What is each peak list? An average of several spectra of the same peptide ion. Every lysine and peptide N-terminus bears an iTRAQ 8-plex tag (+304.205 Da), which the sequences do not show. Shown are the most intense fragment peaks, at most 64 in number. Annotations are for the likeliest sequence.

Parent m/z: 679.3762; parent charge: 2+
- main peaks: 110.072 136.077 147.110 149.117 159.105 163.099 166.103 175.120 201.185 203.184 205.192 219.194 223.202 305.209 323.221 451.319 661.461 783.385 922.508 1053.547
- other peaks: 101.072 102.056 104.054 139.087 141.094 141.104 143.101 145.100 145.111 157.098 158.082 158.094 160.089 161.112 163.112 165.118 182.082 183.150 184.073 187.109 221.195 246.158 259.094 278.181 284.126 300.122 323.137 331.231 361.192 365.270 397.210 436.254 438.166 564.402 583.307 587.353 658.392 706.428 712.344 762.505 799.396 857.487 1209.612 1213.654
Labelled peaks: y1 +R = 175.12, y2 +A = 246.16, y6 = 706.43, y8 +SE = 922.51, b1 +M = 436.25, b4 +SEF = 799.40, y1-NH3 = 158.09, immonium E = 102.06, immonium M = 104.05, tag ion = 305.21
Putative IDs: {"MSEFITVAR": 0.90}
Mods: only the fixed ones
Monoisotopic mass: 1356.7378 Da
Explained intensity: 16%
Protein match: ATP synthase subunit delta (atpH, P0ABA4)
Location: 1-9

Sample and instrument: In terms of species, the sample is from Escherichia coli. Which fragmentation method? HCD.